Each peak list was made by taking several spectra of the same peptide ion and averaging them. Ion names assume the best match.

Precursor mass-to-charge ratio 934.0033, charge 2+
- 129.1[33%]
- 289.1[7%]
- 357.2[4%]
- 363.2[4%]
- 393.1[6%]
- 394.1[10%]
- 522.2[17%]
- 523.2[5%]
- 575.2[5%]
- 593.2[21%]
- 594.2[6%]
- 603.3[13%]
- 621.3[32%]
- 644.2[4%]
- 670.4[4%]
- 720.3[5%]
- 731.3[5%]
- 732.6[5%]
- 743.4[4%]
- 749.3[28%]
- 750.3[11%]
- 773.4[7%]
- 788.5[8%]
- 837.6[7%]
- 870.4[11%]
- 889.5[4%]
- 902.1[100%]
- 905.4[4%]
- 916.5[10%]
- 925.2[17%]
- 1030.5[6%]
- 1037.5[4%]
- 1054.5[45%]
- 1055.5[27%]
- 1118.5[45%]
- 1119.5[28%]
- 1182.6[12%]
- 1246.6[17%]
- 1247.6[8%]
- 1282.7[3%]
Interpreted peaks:
129.1 y1-18
289.1 y3
393.1 b3
522.2 b4
523.2 b4 iso1
593.2 a5
603.3 b5-18
621.3 b5
731.3 b6-18
749.3 b6
750.3 b6 iso1
788.5 y15^2
870.4 y16^2
889.5 a8
925.2 precursor-18^2
1030.5 b9
1118.5 y11
1119.5 y11 iso1
1246.6 y12
1247.6 y12 iso1
Top hit: KYTEVKPALTNM[+15.9949]VSAAK [confident, 99%]
Molecular formula: C82H139N21O26S
Intensity explained: 55%
Stretches of unproven order: P7-L9, T10-S14, A15-K17

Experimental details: Sample from Zea mays. Fragment ions were generated by HCD. Low-resolution MS/MS; allow 0.5 m/z on fragment masses.